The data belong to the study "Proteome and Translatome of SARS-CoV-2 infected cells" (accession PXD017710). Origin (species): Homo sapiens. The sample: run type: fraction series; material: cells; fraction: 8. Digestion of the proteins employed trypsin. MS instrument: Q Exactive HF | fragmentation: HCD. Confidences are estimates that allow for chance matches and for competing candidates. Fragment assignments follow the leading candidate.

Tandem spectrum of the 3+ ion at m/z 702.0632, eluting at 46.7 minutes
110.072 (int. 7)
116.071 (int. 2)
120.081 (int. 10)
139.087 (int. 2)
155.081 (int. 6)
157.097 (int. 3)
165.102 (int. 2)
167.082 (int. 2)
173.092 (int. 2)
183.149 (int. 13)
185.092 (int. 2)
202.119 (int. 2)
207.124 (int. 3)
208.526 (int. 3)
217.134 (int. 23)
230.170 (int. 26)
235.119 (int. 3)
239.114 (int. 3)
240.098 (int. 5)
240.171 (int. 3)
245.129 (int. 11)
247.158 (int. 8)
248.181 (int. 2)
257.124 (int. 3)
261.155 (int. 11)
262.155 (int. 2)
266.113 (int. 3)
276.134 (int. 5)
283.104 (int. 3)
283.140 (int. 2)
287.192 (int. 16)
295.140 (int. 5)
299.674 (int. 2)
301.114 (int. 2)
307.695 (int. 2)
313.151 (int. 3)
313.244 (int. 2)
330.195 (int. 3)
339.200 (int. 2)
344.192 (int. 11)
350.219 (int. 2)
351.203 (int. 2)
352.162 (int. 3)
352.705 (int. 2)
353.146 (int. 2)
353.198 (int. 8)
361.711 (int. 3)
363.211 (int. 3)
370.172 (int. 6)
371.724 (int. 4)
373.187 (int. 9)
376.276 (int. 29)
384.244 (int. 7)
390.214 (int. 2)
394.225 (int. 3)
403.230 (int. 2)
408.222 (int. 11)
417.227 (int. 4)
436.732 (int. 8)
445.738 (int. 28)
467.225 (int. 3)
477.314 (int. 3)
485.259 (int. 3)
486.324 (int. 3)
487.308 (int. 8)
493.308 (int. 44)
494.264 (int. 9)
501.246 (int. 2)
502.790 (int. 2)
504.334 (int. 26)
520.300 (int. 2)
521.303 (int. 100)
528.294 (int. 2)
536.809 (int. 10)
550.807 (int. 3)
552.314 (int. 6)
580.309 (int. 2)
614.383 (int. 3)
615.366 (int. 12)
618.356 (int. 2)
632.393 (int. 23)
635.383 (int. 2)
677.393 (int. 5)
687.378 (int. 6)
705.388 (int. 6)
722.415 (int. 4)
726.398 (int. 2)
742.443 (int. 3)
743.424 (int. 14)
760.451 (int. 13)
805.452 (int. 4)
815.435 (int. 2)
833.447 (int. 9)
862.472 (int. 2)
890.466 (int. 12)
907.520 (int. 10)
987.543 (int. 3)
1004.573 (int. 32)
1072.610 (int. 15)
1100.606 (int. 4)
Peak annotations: {"376.276": "y1 +K[TMT6plex]", "504.334": "y2 +Q", "632.393": "y3 +Q", "760.451": "y4 +Q", "907.520": "y5 +F", "1004.573": "y6 +P", "502.790": "y6++", "287.192": "b1 +[TMT6plex]-G", "384.244": "b2 +P", "521.303": "b3 +H", "261.155": "b3++", "618.356": "b4 +P", "705.388": "b5 +S", "353.198": "b5++", "833.447": "b6 +Q", "417.227": "b6++", "890.466": "b7 +G", "445.738": "b7++", "494.264": "b8++ +P", "1100.606": "b9 +I", "550.807": "b9++", "486.324": "y2-H2O", "487.308": "y2-NH3", "614.383": "y3-H2O", "615.366": "y3-NH3", "742.443": "y4-H2O", "743.424": "y4-NH3", "987.543": "y6-NH3", "687.378": "b5-H2O", "344.192": "b5-H2O++", "815.435": "b6-H2O", "408.222": "b6-H2O++", "436.732": "b7-H2O++", "485.259": "b8-H2O++", "493.308": "a3", "677.393": "a5", "805.452": "a6", "862.472": "a7", "1072.610": "a9", "155.081": "int(GP)", "157.097": "int(PS-CO)", "167.082": "int(PS-H2O)", "185.092": "int(PS)", "207.124": "int(PH-CO)", "217.134": "int(PF-CO)", "235.119": "int(PH)", "245.129": "int(PF)", "257.124": "int(QQ)", "276.134": "int(FQ)", "283.140": "int(QGP)", "295.140": "int(PSQ-H2O)", "313.151": "int(PSQ)", "370.172": "int(PSQG)", "373.187": "int(PFQ)", "467.225": "int(PSQGP)", "501.246": "int(PFQQ)", "580.309": "int(PSQGPI)", "110.072": "immonium H", "120.081": "immonium F", "230.170": "cleaved tag"}
First choice: [TMT6plex]-GPHPSQGPIPFQQQK[TMT6plex]
Assignment confidence: very strong
Other possibilities: none close
Mods: a TMT 6/10/11-plex tag on the N-terminus and a TMT 6/10/11-plex tag on K15 | Elemental formula: C90[13C]8H152N24[15N]2O25 | Theoretical neutral mass: 2103.1631 Da | Cleavages seen: 14 of 14 | Protein's organism: Homo sapiens | Measured neutral mass: 2103.168 Da